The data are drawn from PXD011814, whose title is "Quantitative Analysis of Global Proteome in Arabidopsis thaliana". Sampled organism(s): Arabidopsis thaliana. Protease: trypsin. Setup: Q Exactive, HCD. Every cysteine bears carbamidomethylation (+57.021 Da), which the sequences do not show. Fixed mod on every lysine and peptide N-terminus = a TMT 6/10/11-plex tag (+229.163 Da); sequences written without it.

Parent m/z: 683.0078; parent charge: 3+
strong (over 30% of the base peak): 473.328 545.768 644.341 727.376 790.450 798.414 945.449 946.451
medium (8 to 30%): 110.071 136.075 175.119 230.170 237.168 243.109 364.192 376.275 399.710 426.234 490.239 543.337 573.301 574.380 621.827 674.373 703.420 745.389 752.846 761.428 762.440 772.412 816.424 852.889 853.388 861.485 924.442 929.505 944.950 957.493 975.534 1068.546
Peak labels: 175.119 y_1 +R, 761.428 y_7, 1068.546 y_10 +SGY, 752.846 y_14(2+), 852.889 y_16(2+) +AE, 543.337 b_3 +LAE, 674.373 b_4 +M, 136.075 imm(Y), 230.170 cleaved tag, 853.388 y_16(2+) 13C
Leading candidate: LAEMPADSGYPAYLAAR, carrying a sodium ion in place of a proton (+21.982 Da) at an undetermined site
Confidence: 0.40
Competing matches: n/a